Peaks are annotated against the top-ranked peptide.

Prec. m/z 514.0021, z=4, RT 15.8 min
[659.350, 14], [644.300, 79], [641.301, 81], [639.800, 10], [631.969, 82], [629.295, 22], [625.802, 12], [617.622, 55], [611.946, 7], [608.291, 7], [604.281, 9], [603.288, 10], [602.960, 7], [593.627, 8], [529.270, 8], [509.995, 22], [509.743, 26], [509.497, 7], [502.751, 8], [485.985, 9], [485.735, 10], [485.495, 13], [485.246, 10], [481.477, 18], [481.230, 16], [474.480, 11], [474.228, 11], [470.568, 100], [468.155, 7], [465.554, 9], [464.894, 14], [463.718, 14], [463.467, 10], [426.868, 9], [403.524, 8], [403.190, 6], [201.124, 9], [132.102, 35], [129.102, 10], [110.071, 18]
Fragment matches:
y(1) +I 132.10
y(6) 659.35
y(13)³⁺ 470.57
y(18)⁴⁺ 485.25
b(5) 529.27
b(6) +D 644.30
b(12)²⁺ 629.30
b(13)³⁺ +H 465.55
b(17)³⁺ 617.62
b(18)³⁺ +A 641.30
a(2) 201.12
parent-H2O⁴⁺ 509.50
parent-NH3⁴⁺ 509.74
imm H 110.07
y(18)⁴⁺ 13C 485.50
parent-NH3⁴⁺ 13C 510.00
Peptide: DLGRSDAREGAEHERGNAI (90%)
PTMs: none; Molecular formula: C81H133N31O32; Calculated mass: 2051.9733 Da; Bond coverage: 7 of 18; Taxon: Homo sapiens; Precursor neutral mass: 2051.979 Da; Residues the ladder does not order: L2-S5, A7-E12, E14-N17

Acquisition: Species sampled: Homo sapiens. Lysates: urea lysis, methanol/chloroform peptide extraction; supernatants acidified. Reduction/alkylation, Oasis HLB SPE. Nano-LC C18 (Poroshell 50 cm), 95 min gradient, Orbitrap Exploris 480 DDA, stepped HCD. Experimental condition: genotype: CPE knockout. The peptides were measured without protease digestion. Mass spectrometer: Orbitrap Exploris 480.